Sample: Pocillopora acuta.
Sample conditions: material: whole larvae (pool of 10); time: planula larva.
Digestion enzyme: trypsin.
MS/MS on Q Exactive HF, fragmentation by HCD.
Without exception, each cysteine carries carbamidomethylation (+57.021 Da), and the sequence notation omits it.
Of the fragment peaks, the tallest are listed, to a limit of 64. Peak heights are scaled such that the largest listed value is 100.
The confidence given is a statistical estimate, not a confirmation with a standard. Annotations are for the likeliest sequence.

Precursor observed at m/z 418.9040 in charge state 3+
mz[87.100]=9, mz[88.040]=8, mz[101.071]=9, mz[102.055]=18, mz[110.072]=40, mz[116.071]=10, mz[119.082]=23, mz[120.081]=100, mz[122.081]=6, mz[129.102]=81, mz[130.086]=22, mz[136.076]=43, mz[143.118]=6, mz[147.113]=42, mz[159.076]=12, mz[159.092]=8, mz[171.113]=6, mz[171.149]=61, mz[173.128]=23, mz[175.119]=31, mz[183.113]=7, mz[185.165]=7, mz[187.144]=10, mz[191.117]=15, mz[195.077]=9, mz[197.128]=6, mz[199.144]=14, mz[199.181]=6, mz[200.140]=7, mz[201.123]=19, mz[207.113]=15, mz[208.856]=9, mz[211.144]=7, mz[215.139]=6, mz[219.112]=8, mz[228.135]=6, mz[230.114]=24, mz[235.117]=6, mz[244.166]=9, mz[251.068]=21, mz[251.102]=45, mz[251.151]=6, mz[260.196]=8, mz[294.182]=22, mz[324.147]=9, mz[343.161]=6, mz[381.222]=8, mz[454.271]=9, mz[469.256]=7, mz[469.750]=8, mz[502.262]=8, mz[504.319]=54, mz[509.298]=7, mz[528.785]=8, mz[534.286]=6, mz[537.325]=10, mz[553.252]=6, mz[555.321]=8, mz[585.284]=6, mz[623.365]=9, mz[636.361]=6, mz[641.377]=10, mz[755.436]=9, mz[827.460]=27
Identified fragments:
imm Q 101.071
imm H 110.072
imm F 120.081
y1-H2O 129.102
y1-NH3 130.086
y1 147.113
imm W 159.092
a2 171.149
b2 199.144
y2 294.182
y7-NH3++ 469.750
y4 504.319
y8++ 528.785
internal WHPL 534.286
internal TQWH 553.252
y5 641.377
y6 827.460
Hits:
#1 VVTQWHPLFK: 99%
PTMs: none | Formula: C62H91N15O13 | Monoisotopic mass: 1253.6921 Da | Intensity explained: 48% | Backbone bonds with an ion: 6 of 9 | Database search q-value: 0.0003 | Order not shown by the fragments: T3-Q4, P7-L8